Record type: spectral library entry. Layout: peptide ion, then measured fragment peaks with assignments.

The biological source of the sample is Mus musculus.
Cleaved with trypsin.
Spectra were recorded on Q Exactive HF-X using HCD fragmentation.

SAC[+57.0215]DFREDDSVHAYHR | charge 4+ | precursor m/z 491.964
m/z: 110.072 | relInt: 566 | assignment: imm(H)
m/z: 129.103 | relInt: 212
m/z: 131.082 | relInt: 999 | assignment: a2
m/z: 133.043 | relInt: 190 | assignment: imm(C(cam))
m/z: 136.062 | relInt: 120
m/z: 143.082 | relInt: 138
m/z: 159.077 | relInt: 287 | assignment: b2
m/z: 171.149 | relInt: 217
m/z: 175.119 | relInt: 299 | assignment: y1
m/z: 197.129 | relInt: 127
m/z: 199.144 | relInt: 117
m/z: 242.150 | relInt: 266
m/z: 342.173 | relInt: 504 | assignment: y5^2
m/z: 424.736 | relInt: 195
m/z: 432.220 | relInt: 181
m/z: 435.224 | relInt: 119 | assignment: y7^2
m/z: 464.257 | relInt: 142
m/z: 465.590 | relInt: 175
m/z: 473.262 | relInt: 754
m/z: 475.242 | relInt: 211 | assignment: y3
m/z: 486.907 | relInt: 232
m/z: 511.238 | relInt: 371 | assignment: y12^3
m/z: 514.262 | relInt: 228
m/z: 546.279 | relInt: 499 | assignment: y4
m/z: 549.581 | relInt: 201 | assignment: y13^3
m/z: 561.263 | relInt: 223
m/z: 576.801 | relInt: 118
m/z: 598.801 | relInt: 138
m/z: 602.926 | relInt: 776 | assignment: y14^3
m/z: 626.605 | relInt: 231 | assignment: y15^3
m/z: 645.303 | relInt: 618
m/z: 662.311 | relInt: 411
m/z: 683.338 | relInt: 260 | assignment: y5
m/z: 715.337 | relInt: 192
m/z: 733.347 | relInt: 357
m/z: 744.371 | relInt: 308
m/z: 751.412 | relInt: 196
m/z: 815.412 | relInt: 125
m/z: 848.463 | relInt: 219
m/z: 1124.439 | relInt: 136
Certainty: firm

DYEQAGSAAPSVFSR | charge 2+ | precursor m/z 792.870
m/z: 101.071 | relInt: 64 | assignment: imm(Q)
m/z: 129.066 | relInt: 51 | assignment: internal AG
m/z: 136.076 | relInt: 118 | assignment: imm(Y)
m/z: 147.077 | relInt: 49
m/z: 175.120 | relInt: 76 | assignment: y1
m/z: 200.103 | relInt: 65 | assignment: internal QA
m/z: 240.098 | relInt: 204 | assignment: internal EQ-H2O
m/z: 251.103 | relInt: 526 | assignment: a2
m/z: 258.109 | relInt: 198 | assignment: internal EQ
m/z: 262.151 | relInt: 84 | assignment: y2
m/z: 279.098 | relInt: 395 | assignment: b2
m/z: 290.082 | relInt: 40
m/z: 293.114 | relInt: 71 | assignment: internal YE
m/z: 311.135 | relInt: 68
m/z: 380.155 | relInt: 62
m/z: 398.168 | relInt: 41
m/z: 408.141 | relInt: 264 | assignment: b3
m/z: 409.220 | relInt: 179 | assignment: y3
m/z: 421.172 | relInt: 57 | assignment: internal YEQ
m/z: 425.167 | relInt: 89
m/z: 426.163 | relInt: 44
m/z: 518.186 | relInt: 42 | assignment: b4-H2O
m/z: 520.203 | relInt: 41
m/z: 536.200 | relInt: 143 | assignment: b4
m/z: 562.216 | relInt: 55
m/z: 580.301 | relInt: 95 | assignment: y12-H2O^2
m/z: 590.217 | relInt: 41
m/z: 607.236 | relInt: 205 | assignment: b5
m/z: 692.373 | relInt: 955 | assignment: y6
m/z: 763.411 | relInt: 547 | assignment: y7
m/z: 784.857 | relInt: 95
m/z: 804.318 | relInt: 46 | assignment: b8-H2O
m/z: 834.448 | relInt: 382 | assignment: y8
m/z: 921.481 | relInt: 273 | assignment: y9
m/z: 960.488 | relInt: 52 | assignment: y10-H2O
m/z: 978.502 | relInt: 999 | assignment: y10
m/z: 1049.539 | relInt: 574 | assignment: y11
m/z: 1068.508 | relInt: 43
m/z: 1160.583 | relInt: 43
m/z: 1177.596 | relInt: 113 | assignment: y12
Certainty: firm